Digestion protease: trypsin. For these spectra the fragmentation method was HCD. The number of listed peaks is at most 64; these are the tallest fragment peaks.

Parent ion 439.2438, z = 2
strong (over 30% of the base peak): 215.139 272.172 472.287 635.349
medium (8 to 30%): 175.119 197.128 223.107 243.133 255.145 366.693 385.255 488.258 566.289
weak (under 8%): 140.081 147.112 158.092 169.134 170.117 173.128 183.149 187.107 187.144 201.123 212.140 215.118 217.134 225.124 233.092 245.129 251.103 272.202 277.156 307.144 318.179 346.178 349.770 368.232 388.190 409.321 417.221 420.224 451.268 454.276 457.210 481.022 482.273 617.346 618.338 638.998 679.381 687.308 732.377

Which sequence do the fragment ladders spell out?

The precursor m/z of 439.2438 at charge 2+ translates to a neutral mass of 876.473 Da.

The y ions, taken from the C-terminus, build up from water plus a proton (19.018):
y1 175.119: +156.101 = R
y2 272.172: +97.053 = P
y3 385.255: +113.083 = L/I
y4 472.287: +87.032 = S
y5 635.349: +163.062 = Y
Remainder from the last y ion to MH+: 242.13 = a gap that may be E + L/I, or K + N (this step gives no order)

Combined: (242.13 Da)YSLPR. These steps give only the mass of each gap. L is written for L/I.

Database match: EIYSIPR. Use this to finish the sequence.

- EI: calculated 242.127, observed 242.13
Whole peptide: calculated 876.471 Da, measured 876.473.

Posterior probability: 0.99
Marked peaks:
* 158.092 = y1-NH3
* 173.128 = internal SI-CO
* 175.119 = y1
* 201.123 = internal SI
* 215.139 = a2
* 223.107 = internal YS-CO
* 225.124 = b2-H2O
* 233.092 = internal YS-H2O
* 243.133 = b2
* 251.103 = internal YS
* 255.145 = y2-NH3
* 272.172 = y2
* 277.156 = internal IY
* 318.179 = y5^2
* 368.232 = y3-NH3
* 385.255 = y3
* 388.190 = b3-H2O
* 454.276 = y4-H2O
* 472.287 = y4
* 617.346 = y5-H2O
* 635.349 = y5